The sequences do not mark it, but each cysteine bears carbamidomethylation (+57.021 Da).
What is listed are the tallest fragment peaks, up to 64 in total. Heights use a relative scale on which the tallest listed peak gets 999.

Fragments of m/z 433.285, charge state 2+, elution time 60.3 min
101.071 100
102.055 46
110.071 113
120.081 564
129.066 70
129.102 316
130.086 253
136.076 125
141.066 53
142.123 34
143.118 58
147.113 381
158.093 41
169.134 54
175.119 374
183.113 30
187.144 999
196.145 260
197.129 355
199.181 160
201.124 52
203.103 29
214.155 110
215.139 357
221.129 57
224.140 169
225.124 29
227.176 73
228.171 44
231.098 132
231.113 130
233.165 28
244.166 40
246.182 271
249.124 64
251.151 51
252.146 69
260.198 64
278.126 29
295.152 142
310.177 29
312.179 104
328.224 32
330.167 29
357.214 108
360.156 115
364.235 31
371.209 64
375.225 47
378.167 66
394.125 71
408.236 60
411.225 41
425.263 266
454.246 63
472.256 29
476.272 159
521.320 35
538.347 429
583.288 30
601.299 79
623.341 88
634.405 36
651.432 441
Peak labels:
- 175.12: y1
- 312.18: y2
- 425.26: y3
- 538.35: y4
- 651.43: y5
- 215.14: b2
- 328.22: b3
- 158.09: y1-NH3
- 295.15: y2-NH3
- 408.24: y3-NH3
- 521.32: y4-NH3
- 634.41: y5-NH3
- 197.13: b2-H2O
- 187.14: a2
- 199.18: internal LI-CO
- 227.18: internal LI
- 251.15: internal IH
- 364.24: internal IIH
- 110.07: Imm-H
Match: TLIIIHR - 0.99
Molecular formula: C40H72N12O9; Calculated monoisotopic mass: 864.5545 Da; Share of listed intensity explained: 47%; Bond coverage: 5 of 6; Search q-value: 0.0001; Organism: Fusobacterium nucleatum; Observed mass: 864.555 Da; Order taken from the database: T1-L2

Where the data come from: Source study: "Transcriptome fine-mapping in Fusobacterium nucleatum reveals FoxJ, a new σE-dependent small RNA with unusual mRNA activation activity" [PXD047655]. The sample analysed here came from Fusobacterium nucleatum subsp. nucleatum ATCC 23726. The digesting enzyme was trypsin. These are HCD spectra acquired on Orbitrap Fusion.